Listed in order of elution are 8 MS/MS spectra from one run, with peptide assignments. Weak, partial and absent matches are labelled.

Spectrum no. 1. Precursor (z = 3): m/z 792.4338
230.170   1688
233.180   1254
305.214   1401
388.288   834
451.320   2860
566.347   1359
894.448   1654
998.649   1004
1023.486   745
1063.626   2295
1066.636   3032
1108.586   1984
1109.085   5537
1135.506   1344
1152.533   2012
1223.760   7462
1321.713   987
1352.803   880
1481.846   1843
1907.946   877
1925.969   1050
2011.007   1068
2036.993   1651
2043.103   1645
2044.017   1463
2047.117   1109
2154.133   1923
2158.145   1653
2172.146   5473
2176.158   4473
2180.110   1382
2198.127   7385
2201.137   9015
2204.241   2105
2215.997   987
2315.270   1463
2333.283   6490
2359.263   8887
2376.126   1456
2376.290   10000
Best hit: no reliable match

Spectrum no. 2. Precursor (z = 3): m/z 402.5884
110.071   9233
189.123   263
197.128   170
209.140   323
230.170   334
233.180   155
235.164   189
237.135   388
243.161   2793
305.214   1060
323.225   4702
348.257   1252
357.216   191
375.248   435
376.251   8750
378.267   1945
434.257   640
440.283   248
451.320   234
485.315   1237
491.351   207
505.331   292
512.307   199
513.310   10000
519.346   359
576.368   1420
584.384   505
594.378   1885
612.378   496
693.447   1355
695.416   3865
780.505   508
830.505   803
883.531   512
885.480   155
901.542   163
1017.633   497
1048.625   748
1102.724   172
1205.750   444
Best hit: not identified

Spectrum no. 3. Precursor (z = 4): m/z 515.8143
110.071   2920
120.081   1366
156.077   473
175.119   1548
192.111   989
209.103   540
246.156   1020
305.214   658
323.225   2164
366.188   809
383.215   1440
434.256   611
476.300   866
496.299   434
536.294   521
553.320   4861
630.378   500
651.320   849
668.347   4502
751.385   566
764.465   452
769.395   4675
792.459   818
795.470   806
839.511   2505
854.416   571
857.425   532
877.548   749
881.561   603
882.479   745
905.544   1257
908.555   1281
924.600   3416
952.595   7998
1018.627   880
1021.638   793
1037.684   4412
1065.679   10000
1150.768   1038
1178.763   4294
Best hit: no confident match

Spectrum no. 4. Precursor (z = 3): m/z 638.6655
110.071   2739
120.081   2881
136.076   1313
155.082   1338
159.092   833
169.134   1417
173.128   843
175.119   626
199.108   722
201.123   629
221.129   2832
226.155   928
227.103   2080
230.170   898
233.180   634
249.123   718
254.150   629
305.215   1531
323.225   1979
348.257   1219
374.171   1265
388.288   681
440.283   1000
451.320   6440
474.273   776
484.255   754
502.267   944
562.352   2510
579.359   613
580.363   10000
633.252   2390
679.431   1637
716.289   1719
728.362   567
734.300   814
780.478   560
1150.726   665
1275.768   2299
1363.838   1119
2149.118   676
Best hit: unknown

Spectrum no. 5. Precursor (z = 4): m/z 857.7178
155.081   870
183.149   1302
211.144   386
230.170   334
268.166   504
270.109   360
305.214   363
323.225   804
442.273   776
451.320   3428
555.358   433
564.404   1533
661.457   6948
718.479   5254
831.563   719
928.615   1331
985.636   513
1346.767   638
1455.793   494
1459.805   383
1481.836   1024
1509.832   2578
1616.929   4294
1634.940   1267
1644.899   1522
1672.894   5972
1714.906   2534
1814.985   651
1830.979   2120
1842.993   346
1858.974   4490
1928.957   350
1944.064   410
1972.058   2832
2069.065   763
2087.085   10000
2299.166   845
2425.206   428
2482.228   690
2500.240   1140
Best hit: unidentified

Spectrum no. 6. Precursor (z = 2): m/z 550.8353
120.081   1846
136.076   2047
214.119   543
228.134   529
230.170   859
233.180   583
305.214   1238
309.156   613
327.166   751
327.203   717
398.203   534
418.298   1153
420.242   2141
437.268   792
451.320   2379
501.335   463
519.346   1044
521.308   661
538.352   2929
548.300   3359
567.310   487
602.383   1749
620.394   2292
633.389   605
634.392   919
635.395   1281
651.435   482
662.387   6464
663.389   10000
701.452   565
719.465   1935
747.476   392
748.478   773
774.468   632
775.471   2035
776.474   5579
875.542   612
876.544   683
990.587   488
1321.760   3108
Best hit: (ac)-AAAPPLSK(tmtpro)
Reliability: favoured, 80%
Other contenders: something unlisted, outside chance, 20%
Interpreted peaks: 228.134 [a3] | 305.214 [tag ion] | 451.320 [y1] | 538.352 [y2] | 651.435 [y3] | 748.478 [y4]

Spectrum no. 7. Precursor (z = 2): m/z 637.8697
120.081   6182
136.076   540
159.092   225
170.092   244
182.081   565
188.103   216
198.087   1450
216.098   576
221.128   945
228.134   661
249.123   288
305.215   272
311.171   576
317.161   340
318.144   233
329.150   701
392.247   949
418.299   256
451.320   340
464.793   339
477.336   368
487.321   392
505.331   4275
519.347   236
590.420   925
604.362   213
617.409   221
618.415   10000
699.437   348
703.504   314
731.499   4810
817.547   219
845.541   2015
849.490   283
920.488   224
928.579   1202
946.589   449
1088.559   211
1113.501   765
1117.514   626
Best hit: no reliable match

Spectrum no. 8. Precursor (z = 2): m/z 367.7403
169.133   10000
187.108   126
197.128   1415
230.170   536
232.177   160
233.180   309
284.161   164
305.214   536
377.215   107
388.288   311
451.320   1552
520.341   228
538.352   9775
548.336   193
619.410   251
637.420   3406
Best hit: no peptide assigned

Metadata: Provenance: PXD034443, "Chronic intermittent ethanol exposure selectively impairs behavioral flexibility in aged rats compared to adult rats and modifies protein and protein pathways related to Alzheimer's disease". Material from Rattus norvegicus was analysed. Experimental condition: material: hippocampus; time: aged (70 weeks old at start); tmt mix: ethanol gavage and water gavage rats; fraction: 15. Cleaved with trypsin. Measured on Q Exactive HF.